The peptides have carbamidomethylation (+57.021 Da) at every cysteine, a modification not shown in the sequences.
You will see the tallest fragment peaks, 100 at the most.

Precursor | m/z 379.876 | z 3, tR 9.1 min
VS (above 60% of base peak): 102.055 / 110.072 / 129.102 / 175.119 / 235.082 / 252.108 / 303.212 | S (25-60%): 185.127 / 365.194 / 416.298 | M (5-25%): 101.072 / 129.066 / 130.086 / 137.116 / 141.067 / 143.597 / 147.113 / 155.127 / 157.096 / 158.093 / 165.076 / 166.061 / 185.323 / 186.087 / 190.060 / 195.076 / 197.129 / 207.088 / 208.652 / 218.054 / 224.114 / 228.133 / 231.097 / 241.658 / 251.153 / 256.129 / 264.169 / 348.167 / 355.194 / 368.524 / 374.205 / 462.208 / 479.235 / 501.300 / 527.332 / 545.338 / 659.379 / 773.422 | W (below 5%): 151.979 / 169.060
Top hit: NHINNELKR
Probability correct: 99%
Next best: none in contention
PTMs: none; Theoretical neutral mass: 1136.6051 Da; Backbone bonds with an ion: 7 of 8; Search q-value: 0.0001; Taxon: Homo sapiens; Neutral mass: 1136.606 Da; Order taken from the database: N1-H2
What each peak is:
102.06  E immonium
110.07  H immonium
143.60  y2-NH3(2+)
158.09  y1-NH3
175.12  y1
208.65  y3(2+)
224.11  a2
228.13  internal IN
235.08  b2-NH3
252.11  b2
264.17  y4-H2O(2+)
303.21  y2
348.17  b3-NH3
365.19  b3
416.30  y3
462.21  b4-NH3
479.24  b4
527.33  y4-H2O
545.34  y4
659.38  y5
773.42  y6

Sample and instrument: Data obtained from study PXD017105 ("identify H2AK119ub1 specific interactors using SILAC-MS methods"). Organism: Homo sapiens. Conditions of this sample: strain: HEK293T; material: nuclear extract pull-down; extract: mononucleosome pull-down, in-gel digest; bait: H2AK119ub1 mononucleosome and unmodified H2A mononucleosome mixed. Protein digestion was performed with trypsin. Mass spectrometer: Q Exactive. Fragmentation method: HCD.